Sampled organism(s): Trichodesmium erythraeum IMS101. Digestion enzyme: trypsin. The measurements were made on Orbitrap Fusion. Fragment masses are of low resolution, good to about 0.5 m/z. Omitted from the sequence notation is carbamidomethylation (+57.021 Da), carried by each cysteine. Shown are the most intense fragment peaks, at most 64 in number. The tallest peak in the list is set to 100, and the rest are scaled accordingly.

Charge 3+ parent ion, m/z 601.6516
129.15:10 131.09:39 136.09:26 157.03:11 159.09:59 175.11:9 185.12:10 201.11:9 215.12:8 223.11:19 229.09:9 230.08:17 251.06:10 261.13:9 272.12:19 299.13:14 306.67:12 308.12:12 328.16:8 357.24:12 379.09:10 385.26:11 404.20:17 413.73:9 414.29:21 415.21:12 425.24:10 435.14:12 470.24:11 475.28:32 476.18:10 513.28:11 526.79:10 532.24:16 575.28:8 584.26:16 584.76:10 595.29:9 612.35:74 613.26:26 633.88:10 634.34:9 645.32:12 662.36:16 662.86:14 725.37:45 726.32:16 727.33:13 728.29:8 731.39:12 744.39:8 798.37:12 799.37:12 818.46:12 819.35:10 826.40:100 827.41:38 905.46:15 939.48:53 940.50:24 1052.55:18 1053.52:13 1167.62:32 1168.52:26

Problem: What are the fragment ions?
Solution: 175.11 -> y1; 404.20 -> y4; 475.28 -> y5; 612.35 -> y6; 306.67 -> y6^2; 725.37 -> y7; 826.40 -> y8; 413.73 -> y8^2; 939.48 -> y9; 470.24 -> y9^2; 1052.55 -> y10; 526.79 -> y10^2; 1167.62 -> y11; 584.26 -> y11^2; 633.88 -> y12^2; 662.36 -> y13^2; 744.39 -> y14^2; 159.09 -> b2; 230.08 -> b3; 215.12 -> y2-17; 595.29 -> y6-17; 299.13 -> b4-18; 131.09 -> a2; 136.09 -> imm(Y); 476.18 -> y5 M+1; 613.26 -> y6 M+1; 726.32 -> y7 M+1; 827.41 -> y8 M+1; 940.50 -> y9 M+1; 1053.52 -> y10 M+1; 1168.52 -> y11 M+1

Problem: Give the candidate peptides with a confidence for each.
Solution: SAASYGVDLLTIHATAGR
How sure: 99%